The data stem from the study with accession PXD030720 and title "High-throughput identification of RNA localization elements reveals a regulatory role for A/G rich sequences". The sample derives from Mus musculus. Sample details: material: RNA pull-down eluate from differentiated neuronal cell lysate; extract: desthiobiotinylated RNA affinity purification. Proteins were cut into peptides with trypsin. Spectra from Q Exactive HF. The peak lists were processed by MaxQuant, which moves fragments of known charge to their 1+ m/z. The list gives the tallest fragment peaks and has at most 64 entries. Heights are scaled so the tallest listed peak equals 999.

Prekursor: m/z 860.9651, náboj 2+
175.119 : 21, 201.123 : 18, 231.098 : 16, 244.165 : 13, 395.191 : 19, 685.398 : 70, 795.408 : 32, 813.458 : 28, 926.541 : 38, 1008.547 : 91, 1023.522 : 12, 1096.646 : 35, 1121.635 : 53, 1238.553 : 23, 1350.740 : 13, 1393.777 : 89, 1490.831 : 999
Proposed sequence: TEPPAEGLLQPVNLSR, 90%
PTMs: none | Formula: C75H125N21O25 | Precursor error: +0.1 ppm | Bonds covered: 7 of 15 | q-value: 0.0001 | Taxon: Mus musculus | Observed mass: 1719.916 Da | Order not shown by the fragments: T1-E2, P4-E6, G7-L8, P11-S15
Matched peaks:
y1 175.119
internal-LS 201.123
b2 231.098
internal-EPPA 395.191
y6 685.398
y7 813.458
y8 926.541
y10 1096.646
y13 1393.777
y14 1490.831